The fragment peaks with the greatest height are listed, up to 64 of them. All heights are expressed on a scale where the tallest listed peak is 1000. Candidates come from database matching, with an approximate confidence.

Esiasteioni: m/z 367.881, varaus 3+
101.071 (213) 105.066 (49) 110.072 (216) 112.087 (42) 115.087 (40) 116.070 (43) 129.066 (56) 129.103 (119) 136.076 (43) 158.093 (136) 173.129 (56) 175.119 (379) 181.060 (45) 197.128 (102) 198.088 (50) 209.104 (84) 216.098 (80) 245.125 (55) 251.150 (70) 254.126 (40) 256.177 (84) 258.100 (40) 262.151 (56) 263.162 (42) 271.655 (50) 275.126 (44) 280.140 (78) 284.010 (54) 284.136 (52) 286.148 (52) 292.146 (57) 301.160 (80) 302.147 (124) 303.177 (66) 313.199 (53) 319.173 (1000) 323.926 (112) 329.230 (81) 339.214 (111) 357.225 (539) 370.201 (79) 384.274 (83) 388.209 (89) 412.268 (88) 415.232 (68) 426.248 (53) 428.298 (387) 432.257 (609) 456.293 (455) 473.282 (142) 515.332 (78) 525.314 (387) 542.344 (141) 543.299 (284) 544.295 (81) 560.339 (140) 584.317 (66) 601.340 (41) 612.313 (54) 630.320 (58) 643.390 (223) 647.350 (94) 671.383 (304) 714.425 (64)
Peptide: LHHLQGLQR
How sure: 0.99
Competing matches: none close
Modified residues: none
Formula: C48H80N18O12
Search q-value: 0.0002
Protein match: Histidine kinase/HSP90-like ATPase domain-containing protein (VC_A0851, Q9KL95)
Residues: 338-346
Organism: Vibrio cholerae
Precursor neutral mass: 1100.621 Da
Marked peaks:
mz,ion
101.071,immonium Q
110.072,immonium H
112.087,immonium R-NH3
158.093,y1-NH3
175.119,y1
251.150,b2
286.148,y2-NH3
303.177,y2
370.201,b3-H2O
388.209,b3
426.248,y7++
473.282,y4
584.317,y5-NH3
601.340,y5
714.425,y6
Probably mixed in: RVTVSQLGSR, charge 3, m/z 368.22; its peaks: b2 256.177, y2 262.151, y3 319.173, b3 357.225, y4 432.257, b4 456.293, y6 647.350, b6 671.383

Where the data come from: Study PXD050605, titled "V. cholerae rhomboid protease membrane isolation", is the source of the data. The sample material stems from Vibrio cholerae O1 biovar El Tor str. N16961. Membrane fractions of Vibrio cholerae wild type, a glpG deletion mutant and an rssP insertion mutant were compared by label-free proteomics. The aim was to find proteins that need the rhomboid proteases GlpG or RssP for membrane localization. Experimental condition: strain: N16961; material: membrane fraction; fraction: gel band 10. Proteins were digested with trypsin. Instrument: Orbitrap Fusion Lumos.